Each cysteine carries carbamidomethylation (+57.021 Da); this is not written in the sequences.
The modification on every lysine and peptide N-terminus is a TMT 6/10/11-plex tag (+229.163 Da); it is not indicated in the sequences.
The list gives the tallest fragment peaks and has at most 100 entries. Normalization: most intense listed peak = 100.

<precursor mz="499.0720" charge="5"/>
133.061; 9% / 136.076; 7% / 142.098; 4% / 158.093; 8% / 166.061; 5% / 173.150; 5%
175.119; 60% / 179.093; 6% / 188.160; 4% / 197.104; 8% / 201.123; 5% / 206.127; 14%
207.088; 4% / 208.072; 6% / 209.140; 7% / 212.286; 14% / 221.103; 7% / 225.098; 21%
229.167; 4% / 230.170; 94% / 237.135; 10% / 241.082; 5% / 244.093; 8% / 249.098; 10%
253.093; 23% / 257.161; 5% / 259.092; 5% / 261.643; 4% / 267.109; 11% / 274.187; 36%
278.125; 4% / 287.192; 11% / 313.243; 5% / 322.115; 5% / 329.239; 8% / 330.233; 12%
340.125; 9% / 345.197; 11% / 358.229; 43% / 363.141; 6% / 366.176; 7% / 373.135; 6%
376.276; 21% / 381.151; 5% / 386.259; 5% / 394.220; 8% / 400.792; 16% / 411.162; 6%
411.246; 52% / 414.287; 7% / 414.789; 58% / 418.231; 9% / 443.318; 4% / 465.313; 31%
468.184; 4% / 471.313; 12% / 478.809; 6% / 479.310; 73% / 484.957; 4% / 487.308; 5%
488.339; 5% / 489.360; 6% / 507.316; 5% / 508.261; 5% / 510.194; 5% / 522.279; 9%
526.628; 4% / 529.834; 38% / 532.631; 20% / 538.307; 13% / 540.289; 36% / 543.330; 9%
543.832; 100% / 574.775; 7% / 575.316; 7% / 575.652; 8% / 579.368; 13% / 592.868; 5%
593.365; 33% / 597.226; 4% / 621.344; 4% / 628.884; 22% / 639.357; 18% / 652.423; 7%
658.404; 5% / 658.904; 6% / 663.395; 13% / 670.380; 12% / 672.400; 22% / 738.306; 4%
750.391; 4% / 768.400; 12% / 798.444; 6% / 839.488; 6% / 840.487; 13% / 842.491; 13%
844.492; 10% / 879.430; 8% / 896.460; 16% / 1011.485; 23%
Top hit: GALKEEVASHDQEVEHVR (99%)
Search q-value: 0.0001; Protein: Cingulin (Cgn, P59242); Neutral mass: 2490.324 Da; Residues the ladder does not order: none
Fragment assignments: 158.093 = y1-NH3, 175.119 = y1, 197.104 = int SH-CO, 206.127 = y3 2+, 207.088 = int SH-H2O, 209.140 = int HV-CO, 225.098 = int SH, 230.170 = cleaved tag, 237.135 = int HV, 241.082 = int EE-H2O, 244.093 = int DQ, 249.098 = int EH-H2O, 253.093 = int HD, 257.161 = y2-NH3, 259.092 = int EE, 261.643 = y4-H2O 2+, 267.109 = int EH, 274.187 = y2, 287.192 = b1, 322.115 = int SHD-H2O, 330.233 = a2, 340.125 = int SHD, 358.229 = b2, 366.176 = int VEH, 373.135 = int DQE, 381.151 = int HDQ, 394.220 = y3-NH3, 411.162 = int ASHD, 411.246 = y3, 414.789 = b4 2+, 443.318 = a3, 468.184 = int SHDQ, 471.313 = b3, 479.310 = b5 2+, 487.308 = int KE, 510.194 = int HDQE, 522.279 = y4-H2O, 532.631 = b11 3+, 540.289 = y4, 543.832 = b6 2+, 574.775 = y9 2+, 575.316 = b12 3+, 575.652 = b12 3+ isotope, 593.365 = b7 2+, 621.344 = y5-H2O, 628.884 = b8 2+, 639.357 = y5, 663.395 = b9-H2O 2+, 672.400 = b9 2+, 750.391 = y6-H2O, 768.400 = y6, 798.444 = b11 2+, 879.430 = y7-NH3, 896.460 = y7, 1011.485 = y8

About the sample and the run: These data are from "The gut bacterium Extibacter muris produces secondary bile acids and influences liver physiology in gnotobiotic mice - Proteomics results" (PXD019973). Sample organism: Mus musculus. Experimental condition: material: liver. The peptides come from proteins digested with trypsin. These spectra were measured on Q Exactive HF.